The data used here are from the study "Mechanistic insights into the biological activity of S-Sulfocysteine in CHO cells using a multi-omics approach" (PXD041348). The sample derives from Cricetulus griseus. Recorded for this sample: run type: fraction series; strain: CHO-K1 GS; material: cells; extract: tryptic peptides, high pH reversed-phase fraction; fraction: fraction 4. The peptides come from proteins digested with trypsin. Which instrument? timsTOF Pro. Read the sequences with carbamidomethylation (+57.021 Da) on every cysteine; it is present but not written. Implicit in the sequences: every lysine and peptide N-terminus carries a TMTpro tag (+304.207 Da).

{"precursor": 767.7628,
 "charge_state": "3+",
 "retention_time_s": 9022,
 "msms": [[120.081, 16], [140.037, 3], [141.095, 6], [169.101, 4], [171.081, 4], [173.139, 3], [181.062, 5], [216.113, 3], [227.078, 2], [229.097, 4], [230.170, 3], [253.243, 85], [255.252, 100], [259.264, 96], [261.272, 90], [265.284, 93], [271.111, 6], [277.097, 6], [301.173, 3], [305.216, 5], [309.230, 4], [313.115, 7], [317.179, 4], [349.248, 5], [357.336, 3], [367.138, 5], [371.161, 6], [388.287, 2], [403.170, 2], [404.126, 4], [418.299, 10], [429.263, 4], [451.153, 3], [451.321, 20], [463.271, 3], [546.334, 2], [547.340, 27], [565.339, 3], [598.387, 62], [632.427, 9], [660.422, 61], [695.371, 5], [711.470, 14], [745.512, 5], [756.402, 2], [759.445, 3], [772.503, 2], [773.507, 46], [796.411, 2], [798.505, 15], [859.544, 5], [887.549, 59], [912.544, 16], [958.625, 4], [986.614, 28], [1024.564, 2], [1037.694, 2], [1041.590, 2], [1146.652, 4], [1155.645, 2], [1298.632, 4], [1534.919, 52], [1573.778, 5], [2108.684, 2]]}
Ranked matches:
1) LELINVCNENSLFK [99%]
Mods: only the fixed ones
Elemental formula: C90[13C]14H171N21[15N]4O30S
Calculated monoisotopic mass: 2300.2695 Da
Precursor mass error: -1.3 ppm
Intensity explained: 39%
Cleavages seen: 13 of 13
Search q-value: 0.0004
Neutral mass: 2300.267 Da
Specificity: one end was not made by the enzyme
Labelled peaks:
| m/z | ion |
|---|---|
| 120.081 | imm. F |
| 305.216 | whole tag |
| 404.126 | internal CNE |
| 418.299 | b1 |
| 451.321 | y1 |
| 547.340 | b2 |
| 598.387 | y2 |
| 632.427 | a3 |
| 660.422 | b3 |
| 711.470 | y3 |
| 745.512 | a4 |
| 773.507 | b4 |
| 798.505 | y4 |
| 887.549 | b5 |
| 912.544 | y5 |
| 958.625 | a6 |
| 986.614 | b6 |
| 1024.564 | y6-NH3 |
| 1041.590 | y6 |
| 1146.652 | b7 |
| 1155.645 | y7 |
| 1298.632 | y8-NH3 |
| 1573.778 | b11-NH3 |